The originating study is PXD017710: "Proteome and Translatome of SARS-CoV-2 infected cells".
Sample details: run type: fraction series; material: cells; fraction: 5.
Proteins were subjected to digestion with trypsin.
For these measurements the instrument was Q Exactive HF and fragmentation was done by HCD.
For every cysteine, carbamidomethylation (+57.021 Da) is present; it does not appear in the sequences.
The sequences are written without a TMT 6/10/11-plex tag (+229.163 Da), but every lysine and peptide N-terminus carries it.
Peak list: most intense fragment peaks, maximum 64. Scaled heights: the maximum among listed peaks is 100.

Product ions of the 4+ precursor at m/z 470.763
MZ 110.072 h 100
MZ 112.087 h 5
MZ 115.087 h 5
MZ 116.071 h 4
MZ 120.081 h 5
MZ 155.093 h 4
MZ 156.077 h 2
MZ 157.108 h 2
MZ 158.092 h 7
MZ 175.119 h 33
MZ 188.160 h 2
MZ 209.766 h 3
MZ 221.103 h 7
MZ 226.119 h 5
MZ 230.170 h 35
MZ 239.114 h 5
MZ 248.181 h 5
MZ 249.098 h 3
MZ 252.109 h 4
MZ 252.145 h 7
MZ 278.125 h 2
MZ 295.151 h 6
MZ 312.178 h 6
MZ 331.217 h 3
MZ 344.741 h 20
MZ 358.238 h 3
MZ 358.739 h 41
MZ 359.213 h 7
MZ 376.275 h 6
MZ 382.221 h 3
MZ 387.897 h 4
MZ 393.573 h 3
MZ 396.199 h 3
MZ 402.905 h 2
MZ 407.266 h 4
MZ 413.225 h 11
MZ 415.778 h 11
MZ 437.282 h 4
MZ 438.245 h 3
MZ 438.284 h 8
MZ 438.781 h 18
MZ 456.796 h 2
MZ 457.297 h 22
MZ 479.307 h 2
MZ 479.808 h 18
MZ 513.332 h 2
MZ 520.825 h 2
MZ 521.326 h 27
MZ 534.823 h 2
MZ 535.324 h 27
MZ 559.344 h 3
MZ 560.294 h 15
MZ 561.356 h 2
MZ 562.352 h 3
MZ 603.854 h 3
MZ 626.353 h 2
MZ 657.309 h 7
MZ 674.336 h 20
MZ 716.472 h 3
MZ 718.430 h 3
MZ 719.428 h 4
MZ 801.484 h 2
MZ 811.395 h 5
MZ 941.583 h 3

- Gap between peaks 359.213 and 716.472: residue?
  Difference 357.259, in line with lysine (K) with a TMT 6/10/11-plex tag (residue mass 357.258).

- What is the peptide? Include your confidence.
  EKPQQHNFTHR
Reliability: 99%

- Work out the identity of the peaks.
  110.072 (immonium H); 358.739 (b2^2); 230.170 (whole tag); 175.119 (y1); 535.324 (b5^2); 674.336 (y5); 560.294 (y4); 413.225 (y3); 158.092 (y1-NH3); 359.213 (b1); 221.103 (TH-H2O internal); 657.309 (y5-NH3); 295.151 (y2-NH3); 312.178 (y2); 239.114 (TH internal); 811.395 (y6); 120.081 (immonium F); 226.119 (PQ internal); 112.087 (immonium R-NH3); 407.266 (b3^2); 252.109 (HN internal); 396.199 (y3-NH3); 331.217 (a1); 603.854 (b6^2); 716.472 (b2); 941.583 (b4); 157.108 (y1-H2O); 402.905 (b6^3)

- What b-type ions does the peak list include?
  b1, b2, b3, b4, b5 and b6.

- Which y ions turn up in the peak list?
  y1, y2, y3, y4, y5 and y6.

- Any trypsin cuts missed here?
  Zero missed sites.